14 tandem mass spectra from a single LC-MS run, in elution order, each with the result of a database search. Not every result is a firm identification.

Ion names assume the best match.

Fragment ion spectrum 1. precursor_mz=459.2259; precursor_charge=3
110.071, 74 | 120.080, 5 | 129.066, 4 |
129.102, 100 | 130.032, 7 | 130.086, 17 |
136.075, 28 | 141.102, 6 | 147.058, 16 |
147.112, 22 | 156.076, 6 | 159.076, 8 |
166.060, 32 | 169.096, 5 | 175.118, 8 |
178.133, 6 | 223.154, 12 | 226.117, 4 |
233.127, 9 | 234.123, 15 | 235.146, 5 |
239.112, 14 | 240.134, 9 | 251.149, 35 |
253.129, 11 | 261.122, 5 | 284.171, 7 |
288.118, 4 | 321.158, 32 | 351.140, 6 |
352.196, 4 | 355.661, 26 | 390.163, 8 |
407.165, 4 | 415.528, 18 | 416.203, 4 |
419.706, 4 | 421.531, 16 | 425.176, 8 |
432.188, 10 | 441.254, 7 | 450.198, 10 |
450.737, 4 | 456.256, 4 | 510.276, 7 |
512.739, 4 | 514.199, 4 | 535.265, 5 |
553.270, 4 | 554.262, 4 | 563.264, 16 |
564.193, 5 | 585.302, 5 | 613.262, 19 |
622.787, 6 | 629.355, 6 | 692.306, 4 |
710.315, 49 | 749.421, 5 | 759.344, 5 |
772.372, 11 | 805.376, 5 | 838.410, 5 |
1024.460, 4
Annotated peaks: y1 (147.112) | y2 (321.158) | y3 (450.198) | y4 (613.262) | y5 (710.315) | y5++ (355.661) | y6 (838.410) | y6++ (419.706) | y8++ (512.739) | y9++ (563.264) | y10+++ (421.531) | b2 (251.149) | b3 (352.196) | y1-H2O (129.102) | y1-NH3 (130.086) | y3-H2O (432.188) | y5-H2O (692.306) | y9-H2O++ (554.262) | y10-H2O++ (622.787) | a2 (223.154) | int. TG (159.076) | int. PY-CO (233.127) | int. HT (239.112) | int. PY (261.122) | int. TGE (288.118) | int. PYE (390.163) | int. HTGE (425.176) | immonium H (110.071) | immonium Y (136.075)
Best match: IHTGEKPYEC[+71.0371]K
Confidence in the match: 80%
Other contenders: LHTGEKPYEC[+71.0371]K (prob. 10%)
The I/L forms fit the peaks equally well.

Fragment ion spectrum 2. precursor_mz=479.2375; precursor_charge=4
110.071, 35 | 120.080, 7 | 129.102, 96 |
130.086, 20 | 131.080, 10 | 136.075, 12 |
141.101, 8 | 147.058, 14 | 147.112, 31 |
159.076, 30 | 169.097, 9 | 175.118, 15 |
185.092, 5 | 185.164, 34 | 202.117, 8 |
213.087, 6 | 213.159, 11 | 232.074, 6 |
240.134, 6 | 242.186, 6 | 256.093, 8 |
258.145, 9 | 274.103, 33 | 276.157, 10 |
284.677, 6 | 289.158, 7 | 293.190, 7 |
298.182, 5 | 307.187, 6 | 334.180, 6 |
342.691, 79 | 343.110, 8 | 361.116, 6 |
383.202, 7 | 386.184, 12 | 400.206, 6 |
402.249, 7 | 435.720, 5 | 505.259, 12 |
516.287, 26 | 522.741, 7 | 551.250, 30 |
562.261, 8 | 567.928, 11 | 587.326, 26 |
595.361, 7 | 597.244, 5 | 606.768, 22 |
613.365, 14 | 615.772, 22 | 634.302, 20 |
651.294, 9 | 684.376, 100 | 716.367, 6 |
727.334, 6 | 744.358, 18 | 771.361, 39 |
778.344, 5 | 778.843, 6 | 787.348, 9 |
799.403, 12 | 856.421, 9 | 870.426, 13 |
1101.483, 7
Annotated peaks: y1 (147.112) | y2 (276.157) | y4 (505.259) | y5 (634.302) | y6 (771.361) | y6++ (386.184) | y7 (870.426) | y7++ (435.720) | y8++ (522.741) | y9 (1101.483) | y9++ (551.250) | y10++ (615.772) | y11++ (651.294) | y14++ (787.348) | y15+++ (567.928) | b2 (213.159) | b6 (613.365) | b6++ (307.187) | y1-H2O (129.102) | y1-NH3 (130.086) | y2-H2O (258.145) | y10-H2O++ (606.768) | y14-H2O++ (778.344) | b6-H2O (595.361) | b6-H2O++ (298.182) | a2 (185.164) | int. EGC[+71.0371] (361.116) | immonium H (110.071) | y14-H2O++ M+1 (778.843)
Best match: VLKGNTAEGC[+71.0371]VHETQEK
Confidence in the match: 90%

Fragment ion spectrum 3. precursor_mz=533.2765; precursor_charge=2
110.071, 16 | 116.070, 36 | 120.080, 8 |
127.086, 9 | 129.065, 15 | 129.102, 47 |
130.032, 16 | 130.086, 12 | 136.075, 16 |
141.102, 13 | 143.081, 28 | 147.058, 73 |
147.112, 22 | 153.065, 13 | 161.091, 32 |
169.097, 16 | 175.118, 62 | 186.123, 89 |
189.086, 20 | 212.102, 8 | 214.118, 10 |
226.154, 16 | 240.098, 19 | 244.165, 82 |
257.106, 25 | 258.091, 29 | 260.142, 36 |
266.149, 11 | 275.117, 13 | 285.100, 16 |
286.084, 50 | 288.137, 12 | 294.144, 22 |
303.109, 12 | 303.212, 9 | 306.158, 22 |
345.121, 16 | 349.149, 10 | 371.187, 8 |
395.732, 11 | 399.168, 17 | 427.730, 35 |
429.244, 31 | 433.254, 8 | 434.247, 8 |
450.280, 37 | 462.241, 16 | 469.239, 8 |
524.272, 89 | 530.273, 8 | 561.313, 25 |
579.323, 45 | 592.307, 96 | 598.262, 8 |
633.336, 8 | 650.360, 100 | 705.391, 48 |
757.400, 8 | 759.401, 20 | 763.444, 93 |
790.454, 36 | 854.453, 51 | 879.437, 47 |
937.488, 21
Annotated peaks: y1 (175.118) | y2 (303.212) | y3 (450.280) | y4 (579.323) | y5 (650.360) | y6 (763.444) | y7 (937.488) | b2 (303.109) | y3-NH3 (433.254) | y4-H2O (561.313) | y5-NH3 (633.336) | b2-H2O (285.100) | b2-NH3 (286.084) | b3-NH3 (399.168) | b5-H2O (598.262) | a2 (275.117) | parent-H2O++ (524.272) | immonium F (120.080)
Best match: QC[+71.0371]LAEFKR
Confidence in the match: 90%

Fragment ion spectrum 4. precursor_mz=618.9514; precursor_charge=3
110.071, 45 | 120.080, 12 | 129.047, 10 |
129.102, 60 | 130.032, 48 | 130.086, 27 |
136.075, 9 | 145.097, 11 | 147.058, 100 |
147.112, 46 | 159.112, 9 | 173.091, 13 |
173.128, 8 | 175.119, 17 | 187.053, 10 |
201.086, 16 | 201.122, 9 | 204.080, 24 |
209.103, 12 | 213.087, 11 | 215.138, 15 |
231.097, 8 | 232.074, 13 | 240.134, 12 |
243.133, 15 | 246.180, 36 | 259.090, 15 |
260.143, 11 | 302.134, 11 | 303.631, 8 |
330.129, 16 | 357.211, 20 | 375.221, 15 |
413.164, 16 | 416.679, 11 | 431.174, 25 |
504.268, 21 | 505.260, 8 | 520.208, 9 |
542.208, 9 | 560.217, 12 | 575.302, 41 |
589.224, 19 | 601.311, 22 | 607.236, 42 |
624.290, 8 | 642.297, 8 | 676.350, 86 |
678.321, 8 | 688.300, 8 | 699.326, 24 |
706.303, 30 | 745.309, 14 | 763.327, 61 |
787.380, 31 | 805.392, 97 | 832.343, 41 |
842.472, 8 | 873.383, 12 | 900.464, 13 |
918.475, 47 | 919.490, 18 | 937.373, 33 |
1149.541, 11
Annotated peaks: y1 (147.112) | y2 (246.180) | y3 (375.221) | y4 (504.268) | y5 (575.302) | y6 (676.350) | y7 (805.392) | y8 (918.475) | y10 (1149.541) | b4 (520.208) | b5 (607.236) | b6 (706.303) | b7 (763.327) | b8 (937.373) | y1-H2O (129.102) | y1-NH3 (130.086) | y3-H2O (357.211) | y7-H2O (787.380) | y8-H2O (900.464) | b5-H2O (589.224) | b6-H2O (688.300) | b7-CH4SO (699.326) | b7-H2O (745.309) | int. TA-CO (145.097) | int. TA (173.091) | int. AE (201.086) | int. GC[+71.0371]-CO (204.080) | int. ET-H2O (213.087) | int. LE-CO (215.138) | int. ET (231.097) | int. GC[+71.0371] (232.074) | int. LE (243.133) | int. EE (259.090) | int. DSV (302.134) | int. AEE (330.129) | int. EDSV (431.174)
Best match: KM[+15.9949]EDSVGC[+71.0371]LETAEEVK
Confidence in the match: 90%

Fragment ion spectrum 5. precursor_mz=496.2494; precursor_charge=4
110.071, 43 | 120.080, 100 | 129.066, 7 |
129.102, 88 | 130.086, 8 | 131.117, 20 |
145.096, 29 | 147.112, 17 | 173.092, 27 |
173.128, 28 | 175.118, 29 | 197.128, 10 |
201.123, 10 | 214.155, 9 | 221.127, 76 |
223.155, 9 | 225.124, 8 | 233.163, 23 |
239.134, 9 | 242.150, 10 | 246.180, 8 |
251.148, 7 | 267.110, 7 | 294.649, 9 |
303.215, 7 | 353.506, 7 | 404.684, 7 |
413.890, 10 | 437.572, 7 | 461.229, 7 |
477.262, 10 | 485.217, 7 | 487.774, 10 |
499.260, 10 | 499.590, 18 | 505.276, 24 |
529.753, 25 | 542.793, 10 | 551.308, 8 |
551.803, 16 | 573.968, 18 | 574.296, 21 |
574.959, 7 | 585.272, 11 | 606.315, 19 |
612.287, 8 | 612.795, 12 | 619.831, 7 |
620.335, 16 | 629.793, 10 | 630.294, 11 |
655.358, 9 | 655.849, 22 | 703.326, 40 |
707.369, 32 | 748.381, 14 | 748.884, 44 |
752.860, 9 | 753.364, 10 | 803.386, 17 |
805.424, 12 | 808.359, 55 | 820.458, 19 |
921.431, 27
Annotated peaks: y1 (175.118) | y2 (303.215) | y3 (477.262) | y3++ (239.134) | y6 (808.359) | y6++ (404.684) | y7 (921.431) | y7++ (461.229) | y8++ (529.753) | y8+++ (353.506) | y10++ (629.793) | y11++ (703.326) | y12++ (752.860) | y13++ (803.386) | b13++ (753.364) | y4-H2O++ (294.649) | y9-H2O++ (585.272) | b6-NH3 (707.369) | a2 (221.127) | int. TV-CO (173.128) | int. TV (201.123) | int. HI-CO (223.155) | int. HI (251.148) | int. EH (267.110) | immonium H (110.071) | immonium F (120.080) | y10++ M+1 (630.294)
Best match: TFKTVFAEHISDEC[+71.0371]KR
Confidence in the match: 90%

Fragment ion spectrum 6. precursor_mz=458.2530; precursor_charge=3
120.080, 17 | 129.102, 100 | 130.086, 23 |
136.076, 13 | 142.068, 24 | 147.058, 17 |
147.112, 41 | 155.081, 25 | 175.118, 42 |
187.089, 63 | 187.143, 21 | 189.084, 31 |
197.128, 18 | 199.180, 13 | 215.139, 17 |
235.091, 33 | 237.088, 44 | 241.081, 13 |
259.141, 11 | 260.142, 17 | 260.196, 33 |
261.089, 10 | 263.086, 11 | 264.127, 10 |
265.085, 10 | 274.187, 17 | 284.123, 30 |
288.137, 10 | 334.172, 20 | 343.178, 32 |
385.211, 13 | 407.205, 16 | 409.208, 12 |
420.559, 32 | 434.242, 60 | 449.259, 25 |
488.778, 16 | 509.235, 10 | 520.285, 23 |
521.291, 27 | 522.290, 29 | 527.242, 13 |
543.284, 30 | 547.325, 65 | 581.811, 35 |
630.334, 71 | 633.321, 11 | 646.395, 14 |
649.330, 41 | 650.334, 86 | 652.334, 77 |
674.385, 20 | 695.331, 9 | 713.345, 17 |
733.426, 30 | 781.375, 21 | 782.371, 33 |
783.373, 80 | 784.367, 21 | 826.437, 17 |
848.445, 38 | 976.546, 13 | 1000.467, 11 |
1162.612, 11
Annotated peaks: y1 (147.112) | y2 (260.196) | y3 (434.242) | y4 (547.325) | y5 (646.395) | y6 (733.426) | y7 (848.445) | y8 (976.546) | y8++ (488.778) | y10 (1162.612) | y10++ (581.811) | y11++ (630.334) | y11+++ (420.559) | b8 (826.437) | y1-H2O (129.102) | y1-NH3 (130.086) | int. PGE (284.123) | int. PGEKD (527.242)
Best match: IPGEKDSVIC[+71.0371]LK
Confidence in the match: 90%

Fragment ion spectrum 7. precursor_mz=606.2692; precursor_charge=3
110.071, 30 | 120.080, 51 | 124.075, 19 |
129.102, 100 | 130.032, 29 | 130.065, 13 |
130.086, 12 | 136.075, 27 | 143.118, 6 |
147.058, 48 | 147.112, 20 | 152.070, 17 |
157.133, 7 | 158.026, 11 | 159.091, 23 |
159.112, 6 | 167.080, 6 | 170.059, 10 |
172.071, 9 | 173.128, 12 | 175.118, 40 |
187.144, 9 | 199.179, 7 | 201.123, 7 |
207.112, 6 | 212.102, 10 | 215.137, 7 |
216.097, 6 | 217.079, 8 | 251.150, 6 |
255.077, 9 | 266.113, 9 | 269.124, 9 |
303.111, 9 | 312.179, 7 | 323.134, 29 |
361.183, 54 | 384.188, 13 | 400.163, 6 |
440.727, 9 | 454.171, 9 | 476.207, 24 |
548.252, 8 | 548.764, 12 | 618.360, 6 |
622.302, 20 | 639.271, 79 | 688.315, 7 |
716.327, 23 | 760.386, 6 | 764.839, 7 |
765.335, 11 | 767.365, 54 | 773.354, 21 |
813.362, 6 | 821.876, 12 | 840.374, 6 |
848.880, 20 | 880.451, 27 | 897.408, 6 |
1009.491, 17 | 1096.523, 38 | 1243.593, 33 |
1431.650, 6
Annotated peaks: y1 (175.118) | y3 (361.183) | y4 (476.207) | y5 (639.271) | y6 (767.365) | y6++ (384.188) | y7 (880.451) | y7++ (440.727) | y8 (1009.491) | y9 (1096.523) | y9++ (548.764) | y10 (1243.593) | y10++ (622.302) | y12 (1431.650) | y12++ (716.327) | y13++ (773.354) | y14++ (821.876) | y14+++ (548.252) | y13-NH3++ (764.839) | y14-NH3++ (813.362) | a1 (147.058) | int. NG (172.071) | int. PN (212.102) | int. PNG (269.124) | int. NGM (303.111) | int. PNGM (400.163) | immonium F (120.080) | immonium Y (136.075) | y13-NH3++ M+1 (765.335)
Best match: C[+71.0371]PNGMFSEIKYDGER
Confidence in the match: 90%

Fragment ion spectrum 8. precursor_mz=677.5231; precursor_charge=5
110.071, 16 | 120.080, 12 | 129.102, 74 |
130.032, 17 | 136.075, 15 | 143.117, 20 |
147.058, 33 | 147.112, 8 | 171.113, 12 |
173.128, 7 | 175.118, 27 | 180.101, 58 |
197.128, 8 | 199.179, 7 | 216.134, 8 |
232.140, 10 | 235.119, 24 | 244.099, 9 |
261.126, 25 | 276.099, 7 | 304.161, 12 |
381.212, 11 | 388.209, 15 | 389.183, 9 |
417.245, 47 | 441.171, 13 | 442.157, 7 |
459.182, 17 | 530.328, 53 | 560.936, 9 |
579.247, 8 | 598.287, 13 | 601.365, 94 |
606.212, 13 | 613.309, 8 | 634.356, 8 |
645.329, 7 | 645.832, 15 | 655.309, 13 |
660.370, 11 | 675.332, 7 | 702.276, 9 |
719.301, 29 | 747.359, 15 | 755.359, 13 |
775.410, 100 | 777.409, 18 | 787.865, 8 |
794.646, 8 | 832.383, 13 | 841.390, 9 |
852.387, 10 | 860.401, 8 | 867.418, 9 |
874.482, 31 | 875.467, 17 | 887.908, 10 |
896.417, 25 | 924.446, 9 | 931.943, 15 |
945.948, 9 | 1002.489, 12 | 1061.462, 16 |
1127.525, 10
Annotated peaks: y1 (175.118) | y2 (304.161) | y3 (417.245) | y4 (530.328) | y5 (601.365) | y6 (775.410) | y6++ (388.209) | y7 (874.482) | b2 (261.126) | b3 (389.183) | b6 (719.301) | b2-CH4SO (197.128) | b6-NH3 (702.276) | int. PH (235.119) | int. M[+15.9949]Q (276.099) | int. QNTD (459.182) | int. PHSQE (579.247) | immonium H (110.071) | immonium Y (136.075)
Best match: IM[+15.9949]QNTDPHSQEYVEHLKDEAQVC[+71.0371]AIIER
Confidence in the match: 90%

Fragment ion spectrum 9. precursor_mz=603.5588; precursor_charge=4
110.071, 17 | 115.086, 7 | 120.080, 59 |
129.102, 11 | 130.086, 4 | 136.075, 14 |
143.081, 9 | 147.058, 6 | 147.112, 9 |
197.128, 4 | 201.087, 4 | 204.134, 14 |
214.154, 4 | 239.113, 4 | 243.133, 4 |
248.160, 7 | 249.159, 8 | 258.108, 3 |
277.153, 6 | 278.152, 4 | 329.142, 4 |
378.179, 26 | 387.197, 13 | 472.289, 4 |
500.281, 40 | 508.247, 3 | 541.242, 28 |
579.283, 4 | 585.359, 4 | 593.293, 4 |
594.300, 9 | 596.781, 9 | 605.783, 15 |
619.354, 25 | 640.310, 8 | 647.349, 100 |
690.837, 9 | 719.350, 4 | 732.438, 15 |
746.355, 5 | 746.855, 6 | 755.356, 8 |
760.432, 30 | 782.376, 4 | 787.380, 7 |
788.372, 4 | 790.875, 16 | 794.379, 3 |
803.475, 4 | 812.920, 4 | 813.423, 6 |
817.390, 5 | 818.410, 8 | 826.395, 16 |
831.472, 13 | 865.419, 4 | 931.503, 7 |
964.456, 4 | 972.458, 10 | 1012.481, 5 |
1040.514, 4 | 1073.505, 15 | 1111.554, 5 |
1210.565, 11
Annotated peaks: y1 (147.112) | y2 (204.134) | y3 (378.179) | y4 (541.242) | y5 (640.310) | y6 (787.380) | y8 (972.458) | y9 (1073.505) | y10 (1210.565) | y10++ (605.783) | y12++ (690.837) | y13++ (755.356) | y14++ (790.875) | y15++ (826.395) | b3 (387.197) | b4 (500.281) | b5 (647.349) | b6 (760.432) | b7 (831.472) | b15++ (812.920) | y1-H2O (129.102) | y1-NH3 (130.086) | y10-H2O++ (596.781) | y13-H2O++ (746.355) | y15-H2O++ (817.390) | a4 (472.289) | a5 (619.354) | a6 (732.438) | a7 (803.475) | int. AA-CO (115.086) | int. AA (143.081) | int. AE (201.087) | int. HT (239.113) | int. EL (243.133) | int. AEG (258.108) | int. AAEG (329.142) | immonium H (110.071) | immonium F (120.080) | immonium Y (136.075) | y13-H2O++ M+1 (746.855) | b15++ M+1 (813.423)
Best match: RTELFIAAEGIHTGQFVYC[+71.0371]GK
Confidence in the match: 90%

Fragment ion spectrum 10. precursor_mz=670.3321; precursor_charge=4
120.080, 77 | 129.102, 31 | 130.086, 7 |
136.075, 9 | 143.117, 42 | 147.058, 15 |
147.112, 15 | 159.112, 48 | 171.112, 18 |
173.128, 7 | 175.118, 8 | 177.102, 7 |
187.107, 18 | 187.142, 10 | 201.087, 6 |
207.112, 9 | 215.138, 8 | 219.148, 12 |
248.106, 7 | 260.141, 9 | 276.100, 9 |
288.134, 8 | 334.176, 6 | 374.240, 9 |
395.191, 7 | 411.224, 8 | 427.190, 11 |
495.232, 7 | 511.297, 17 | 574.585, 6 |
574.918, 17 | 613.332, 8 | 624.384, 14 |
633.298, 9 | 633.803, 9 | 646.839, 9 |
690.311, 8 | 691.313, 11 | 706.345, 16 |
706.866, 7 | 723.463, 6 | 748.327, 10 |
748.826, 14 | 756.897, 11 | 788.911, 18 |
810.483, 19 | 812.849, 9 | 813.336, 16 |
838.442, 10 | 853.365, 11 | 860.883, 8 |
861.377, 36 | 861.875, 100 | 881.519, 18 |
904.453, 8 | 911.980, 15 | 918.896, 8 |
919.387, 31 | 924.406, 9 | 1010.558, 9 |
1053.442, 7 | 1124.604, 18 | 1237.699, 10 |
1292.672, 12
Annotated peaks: y1 (147.112) | y3 (374.240) | y4 (511.297) | y5 (624.384) | y6 (723.463) | y7 (810.483) | y8 (881.519) | y9 (1010.558) | y10 (1124.604) | y11 (1237.699) | y13++ (756.897) | b6 (706.345) | b7 (853.365) | b7++ (427.190) | b8 (924.406) | b9 (1053.442) | y1-H2O (129.102) | y1-NH3 (130.086) | a2 (207.112) | immonium F (120.080)
Best match: FSKVEDM[+15.9949]AELTC[+71.0371]LNEASVLHNLK
Confidence in the match: 90%

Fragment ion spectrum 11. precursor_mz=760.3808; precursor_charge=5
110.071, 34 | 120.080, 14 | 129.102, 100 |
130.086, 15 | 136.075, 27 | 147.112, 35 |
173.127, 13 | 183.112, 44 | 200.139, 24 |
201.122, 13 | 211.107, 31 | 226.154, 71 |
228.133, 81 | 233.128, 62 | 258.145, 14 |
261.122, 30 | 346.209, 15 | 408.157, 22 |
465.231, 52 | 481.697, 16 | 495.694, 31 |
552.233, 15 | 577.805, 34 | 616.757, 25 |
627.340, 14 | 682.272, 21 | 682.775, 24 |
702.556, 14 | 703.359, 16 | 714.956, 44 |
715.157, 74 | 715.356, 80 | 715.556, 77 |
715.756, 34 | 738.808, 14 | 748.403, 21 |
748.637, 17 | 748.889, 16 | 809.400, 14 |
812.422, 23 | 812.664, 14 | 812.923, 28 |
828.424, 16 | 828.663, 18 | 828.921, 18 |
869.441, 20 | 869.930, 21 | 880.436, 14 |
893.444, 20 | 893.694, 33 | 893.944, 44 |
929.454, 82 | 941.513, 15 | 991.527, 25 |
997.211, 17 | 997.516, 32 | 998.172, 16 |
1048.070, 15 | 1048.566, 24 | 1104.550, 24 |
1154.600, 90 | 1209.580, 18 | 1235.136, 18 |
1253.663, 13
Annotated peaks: y1 (147.112) | y3 (346.209) | y6 (703.359) | y8 (929.454) | y8++ (465.231) | y10 (1154.600) | y10++ (577.805) | y11 (1253.663) | y11++ (627.340) | y14++ (812.422) | y17++ (991.527) | y18++ (1048.070) | y30^5 (714.956) | b2 (228.133) | y1-H2O (129.102) | y1-NH3 (130.086) | y2-NH3 (258.145) | b2-NH3 (211.107) | a2 (200.139) | int. PYM[+15.9949] (408.157) | immonium H (110.071) | immonium Y (136.075) | y30^5 M+1 (715.157) | y30^5 M+2 (715.356) | y30^5 M+3 (715.556) | y14++ M+1 (812.923) | y18++ M+1 (1048.566)
Best match: INPYM[+15.9949]SSPC[+71.0371]HIEMILTEKEQIVPKPEEEVAQK
Confidence in the match: 45%
Other contenders: INPYMSSPC[+71.0371]HIEM[+15.9949]ILTEKEQIVPKPEEEVAQK (prob. 45%)
Too few site-determining ions to place the modification firmly.

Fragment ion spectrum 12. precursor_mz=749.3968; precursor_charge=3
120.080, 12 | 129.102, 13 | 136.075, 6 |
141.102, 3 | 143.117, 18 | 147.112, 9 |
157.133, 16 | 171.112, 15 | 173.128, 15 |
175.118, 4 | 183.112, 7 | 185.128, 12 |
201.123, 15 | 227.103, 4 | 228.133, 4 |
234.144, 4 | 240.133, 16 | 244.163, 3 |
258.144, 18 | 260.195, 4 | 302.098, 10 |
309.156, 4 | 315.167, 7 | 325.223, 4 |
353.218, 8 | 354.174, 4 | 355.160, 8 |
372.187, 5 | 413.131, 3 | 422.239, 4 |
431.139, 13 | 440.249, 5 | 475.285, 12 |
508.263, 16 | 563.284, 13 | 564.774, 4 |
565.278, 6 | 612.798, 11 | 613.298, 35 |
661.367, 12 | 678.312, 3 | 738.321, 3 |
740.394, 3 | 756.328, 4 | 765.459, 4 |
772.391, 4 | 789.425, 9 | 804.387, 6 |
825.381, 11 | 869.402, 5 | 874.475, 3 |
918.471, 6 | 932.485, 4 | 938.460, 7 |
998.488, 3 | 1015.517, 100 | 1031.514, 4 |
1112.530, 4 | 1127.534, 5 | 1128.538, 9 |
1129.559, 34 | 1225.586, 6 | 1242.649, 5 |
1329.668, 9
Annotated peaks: y1 (147.112) | y7 (804.387) | y8 (932.485) | y16++ (874.475) | b2 (185.128) | y1-H2O (129.102) | y7-CH4SO (740.394) | a2 (157.133) | immonium F (120.080)
Best match: ALANESGLNFLAIKGPELM[Oxidation]NK
Confidence in the match: 90%
Modified residues: oxidation on M19
Likely co-fragmented peptide: GISLNPEQWSQLK (2+), giving b2 (171.112) | b3 (258.144) | y2 (260.195) | y4 (475.285) | y5 (661.367) | y6 (789.425) | y7 (918.471) | y8 (1015.517) | b10 (1112.530) | y9 (1129.559) | y10 (1242.649) | y11 (1329.668)

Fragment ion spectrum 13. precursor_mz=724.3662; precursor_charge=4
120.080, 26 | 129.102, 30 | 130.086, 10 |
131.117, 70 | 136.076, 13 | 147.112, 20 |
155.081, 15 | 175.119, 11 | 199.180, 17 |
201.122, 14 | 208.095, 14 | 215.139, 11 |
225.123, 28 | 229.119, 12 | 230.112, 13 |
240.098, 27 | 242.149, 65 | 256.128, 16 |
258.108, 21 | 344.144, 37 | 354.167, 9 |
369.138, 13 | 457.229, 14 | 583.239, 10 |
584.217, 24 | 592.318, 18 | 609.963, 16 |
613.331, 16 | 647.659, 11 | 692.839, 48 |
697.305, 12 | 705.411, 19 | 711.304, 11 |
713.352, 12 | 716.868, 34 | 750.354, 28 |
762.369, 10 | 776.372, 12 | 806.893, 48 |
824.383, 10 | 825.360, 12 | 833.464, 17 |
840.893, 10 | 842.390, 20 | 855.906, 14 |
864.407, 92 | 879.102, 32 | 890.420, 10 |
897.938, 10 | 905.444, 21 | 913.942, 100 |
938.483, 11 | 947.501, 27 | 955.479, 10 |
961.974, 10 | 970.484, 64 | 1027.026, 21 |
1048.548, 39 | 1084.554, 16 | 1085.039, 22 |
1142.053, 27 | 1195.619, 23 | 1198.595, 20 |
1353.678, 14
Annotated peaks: y1 (147.112) | y11++ (692.839) | y12++ (750.354) | y13++ (806.893) | y14++ (864.407) | y15++ (913.942) | y16++ (970.484) | y17++ (1027.026) | y19++ (1142.053) | y20++ (1198.595) | b2 (242.149) | b7 (842.390) | b8 (955.479) | y1-H2O (129.102) | y1-NH3 (130.086) | y16-NH3++ (961.974) | b2-NH3 (225.123) | b7-H2O (824.383) | b7-NH3 (825.360) | int. LD-CO (201.122) | int. LD (229.119) | int. QE-CO (230.112) | int. QE-H2O (240.098) | int. QE (258.108) | int. LDD (344.144) | int. LDDL (457.229)
Best match: LQQELDDLLVDLDHQRQSAC[+71.0371]NLEK
Confidence in the match: 90%

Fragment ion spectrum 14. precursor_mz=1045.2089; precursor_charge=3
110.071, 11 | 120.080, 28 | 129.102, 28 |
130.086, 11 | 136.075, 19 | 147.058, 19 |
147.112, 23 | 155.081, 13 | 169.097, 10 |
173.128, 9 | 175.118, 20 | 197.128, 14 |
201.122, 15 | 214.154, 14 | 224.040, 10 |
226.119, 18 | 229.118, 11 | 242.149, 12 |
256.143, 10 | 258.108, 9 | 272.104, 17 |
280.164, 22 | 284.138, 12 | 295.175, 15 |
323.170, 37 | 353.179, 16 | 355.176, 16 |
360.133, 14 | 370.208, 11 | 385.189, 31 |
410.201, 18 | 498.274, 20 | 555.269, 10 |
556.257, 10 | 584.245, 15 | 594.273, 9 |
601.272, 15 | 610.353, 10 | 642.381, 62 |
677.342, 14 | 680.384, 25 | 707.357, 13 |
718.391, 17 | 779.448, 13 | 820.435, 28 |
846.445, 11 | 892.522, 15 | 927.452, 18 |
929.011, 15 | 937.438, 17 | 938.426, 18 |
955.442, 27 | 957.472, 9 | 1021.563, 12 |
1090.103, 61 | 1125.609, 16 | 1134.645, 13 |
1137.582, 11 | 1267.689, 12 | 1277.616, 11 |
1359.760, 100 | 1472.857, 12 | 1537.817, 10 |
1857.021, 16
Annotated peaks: y1 (147.112) | y6 (642.381) | y7 (779.448) | y8 (892.522) | y9 (1021.563) | y10 (1134.645) | y12 (1359.760) | y12++ (680.384) | y13 (1472.857) | y16 (1857.021) | y16++ (929.011) | y20++ (1090.103) | y21++ (1125.609) | b2 (242.149) | b3 (370.208) | b5 (601.272) | b8 (955.442) | b12 (1277.616) | y1-H2O (129.102) | y1-NH3 (130.086) | b3-NH3 (353.179) | b4-NH3 (410.201) | b5-NH3 (584.245) | b8-H2O (937.438) | b8-NH3 (938.426) | a2 (214.154) | a8 (927.452) | int. PG (155.081) | int. AP (169.097) | int. LD-CO (201.122) | int. PQ (226.119) | int. LD (229.118) | int. PW-CO (256.143) | int. C[+71.0371]P (272.104) | int. PW (284.138) | int. APGP (323.170) | int. PWA (355.176) | int. QGC[+71.0371] (360.133) | int. PC[+71.0371]L (385.189) | int. PC[+71.0371]LL (498.274) | int. PGPAPC[+71.0371] (594.273) | int. PQLELH (718.391) | immonium H (110.071)
Best match: QLQGC[+71.0371]PWAPGPAPC[+71.0371]LLPQLELHPGLLDK
Confidence in the match: 90%

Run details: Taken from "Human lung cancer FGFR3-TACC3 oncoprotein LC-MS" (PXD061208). The sample analysed here came from Homo sapiens. The study looks for interaction partners that may mediate oncogenesis driven by the FGFR3-TACC3 fusion in lung cancer. FLAG immunoprecipitates from A549 cells expressing FGFR3 or one of two FGFR3-TACC3 fusion variants (FTS, FTL) were analysed by label-free quantitative proteomics. Sample conditions: strain: A549; material: cell lysate immunoprecipitate; genotype: FGFR3 overexpression; extract: anti-FLAG immunoprecipitation. The protease here was trypsin. Tandem mass spectra were obtained on Orbitrap Exploris 480 by means of HCD fragmentation.